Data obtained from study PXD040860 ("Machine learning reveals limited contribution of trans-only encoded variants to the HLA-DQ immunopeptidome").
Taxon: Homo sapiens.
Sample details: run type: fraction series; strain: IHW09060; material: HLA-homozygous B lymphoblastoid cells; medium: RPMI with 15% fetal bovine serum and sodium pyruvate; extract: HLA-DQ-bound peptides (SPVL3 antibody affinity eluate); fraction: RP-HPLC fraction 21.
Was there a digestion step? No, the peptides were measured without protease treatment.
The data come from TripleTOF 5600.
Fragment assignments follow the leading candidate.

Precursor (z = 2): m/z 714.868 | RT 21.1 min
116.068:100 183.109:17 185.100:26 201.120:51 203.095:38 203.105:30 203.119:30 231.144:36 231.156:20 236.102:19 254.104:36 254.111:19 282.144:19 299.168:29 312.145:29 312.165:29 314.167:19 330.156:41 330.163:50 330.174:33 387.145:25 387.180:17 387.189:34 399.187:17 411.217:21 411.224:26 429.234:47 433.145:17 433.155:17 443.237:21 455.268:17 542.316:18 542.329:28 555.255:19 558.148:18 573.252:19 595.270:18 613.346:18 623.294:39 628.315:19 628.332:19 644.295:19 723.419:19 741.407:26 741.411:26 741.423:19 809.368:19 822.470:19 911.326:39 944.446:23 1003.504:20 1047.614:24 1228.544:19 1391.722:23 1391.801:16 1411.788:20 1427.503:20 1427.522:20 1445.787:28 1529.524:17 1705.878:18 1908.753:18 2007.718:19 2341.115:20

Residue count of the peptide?
Number of residues: 14.

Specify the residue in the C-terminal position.
The residue is proline (P).

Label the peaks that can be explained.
{"116.068": "y1", "203.105": "y2", "387.189": "y4", "201.120": "b2", "330.163": "b3", "443.237": "b4", "542.316": "b5", "741.411": "b7", "183.109": "b2-H2O", "312.165": "b3-H2O", "723.419": "b7-H2O", "822.470": "b8-H2O", "299.168": "internal VQA", "387.145": "internal SDPS", "399.187": "internal VSDP", "429.234": "internal SELV"}

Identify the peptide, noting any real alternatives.
LSELVQAVSDPSSP [99%]

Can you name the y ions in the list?
y1, y2 and y4.